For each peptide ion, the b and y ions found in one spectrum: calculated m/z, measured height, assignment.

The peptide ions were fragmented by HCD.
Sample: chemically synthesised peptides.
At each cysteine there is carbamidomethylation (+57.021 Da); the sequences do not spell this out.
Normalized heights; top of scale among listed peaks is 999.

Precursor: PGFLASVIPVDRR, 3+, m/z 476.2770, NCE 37
155.081[999] = b2
166.114[210] = y2(2+)
175.119[739] = y1
273.161[70] = y4(2+)
302.150[529] = b3
321.688[599] = y5(2+)
331.220[579] = y2
378.230[170] = y6(2+)
415.234[70] = b4
427.764[70] = y7(2+)
446.247[40] = y3
471.280[230] = y8(2+)
486.271[340] = b5
506.799[480] = y9(2+)
545.315[40] = y4
563.341[370] = y10(2+)
573.303[50] = b6
636.875[210] = y11(2+)
642.368[509] = y5
665.385[649] = y12(2+)
755.452[90] = y6
785.456[70] = b8
854.521[30] = y7
882.508[20] = b9
941.553[50] = y8
1012.590[60] = y9
1125.674[10] = y10

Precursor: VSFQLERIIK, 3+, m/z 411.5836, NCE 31
147.113[410] = y1
187.108[200] = b2
260.197[150] = y2
373.281[20] = y3
386.258[50] = y6(2+)
450.287[240] = y7(2+)
523.821[290] = y8(2+)
529.382[180] = y4
567.338[529] = y9(2+)
658.425[400] = y5
771.509[999] = y6
860.462[20] = b7
899.567[599] = y7

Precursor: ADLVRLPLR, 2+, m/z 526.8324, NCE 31
175.119[240] = y1
187.071[20] = b2
300.155[80] = b3
385.256[70] = y3
399.224[20] = b4
433.800[999] = y7(2+)
491.314[20] = y8(2+)
498.340[100] = y4
555.325[30] = b5
668.409[50] = b6
878.546[170] = b8

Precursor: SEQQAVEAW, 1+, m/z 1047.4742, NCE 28
205.097[40] = y1
217.082[90] = b2
276.134[60] = y2
345.140[220] = b3
405.177[30] = y3
473.199[290] = b4
504.245[30] = y4
544.236[999] = b5
575.282[20] = y5
643.305[450] = b6
703.341[40] = y6
772.347[280] = b7
831.400[20] = y7
843.384[230] = b8

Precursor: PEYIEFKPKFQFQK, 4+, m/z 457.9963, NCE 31
147.113[690] = y1
227.103[619] = b2
275.171[95] = y2
390.166[595] = b3
399.897[166] = y9(3+)
413.235[95] = y6(2+)
422.240[262] = y3
461.761[999] = y7(2+)
503.250[309] = b4
525.808[190] = y8(2+)
534.961[166] = y12(3+)
550.298[143] = y4
599.343[238] = y9(2+)
632.293[190] = b5
663.864[428] = y10(2+)
697.367[404] = y5
704.369[71] = b11(2+)
720.406[404] = y11(2+)
779.361[119] = b6
825.462[119] = y6
922.515[476] = y7

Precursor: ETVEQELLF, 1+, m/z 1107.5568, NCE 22
330.166[10] = b3
459.209[30] = b4
521.297[20] = y4
587.267[130] = b5
649.356[70] = y5
716.310[380] = b6
778.398[50] = y6
829.394[799] = b7
942.478[999] = b8

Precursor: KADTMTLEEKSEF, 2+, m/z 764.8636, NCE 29
166.086[158] = y1
200.139[134] = b2
315.166[341] = b3
382.161[122] = y3
416.214[85] = b4
510.256[366] = y4
547.254[231] = b5
574.287[85] = b10(2+)
617.803[536] = b11(2+)
639.298[329] = y5
648.302[158] = b6
682.324[999] = b12(2+)
761.386[341] = b7
768.341[231] = y6
881.425[122] = y7
890.429[451] = b8
982.473[280] = y8
1019.471[463] = b9
1113.513[110] = y9
1147.566[280] = b10
1214.561[85] = y10
1234.598[73] = b11
1329.588[85] = y11
1400.625[85] = y12

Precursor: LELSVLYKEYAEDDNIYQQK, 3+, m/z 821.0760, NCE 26
147.113[125] = y1
243.134[999] = b2
275.171[125] = y2
356.218[166] = b3
403.230[166] = y3
443.250[125] = b4
542.318[42] = b5
566.293[500] = y4
679.377[83] = y5
793.420[208] = y6
822.381[166] = y13(2+)
891.925[42] = b15(2+)
903.913[375] = y14(2+)
908.447[208] = y7
948.467[42] = b16(2+)
960.455[583] = y15(2+)
1009.989[250] = y16(2+)
1023.474[291] = y8
1053.505[583] = y17(2+)
1075.603[125] = b9
1110.047[791] = y18(2+)
1152.517[208] = y9
1174.568[83] = y19(2+)
1223.554[125] = y10
1238.667[83] = b10
1386.617[42] = y11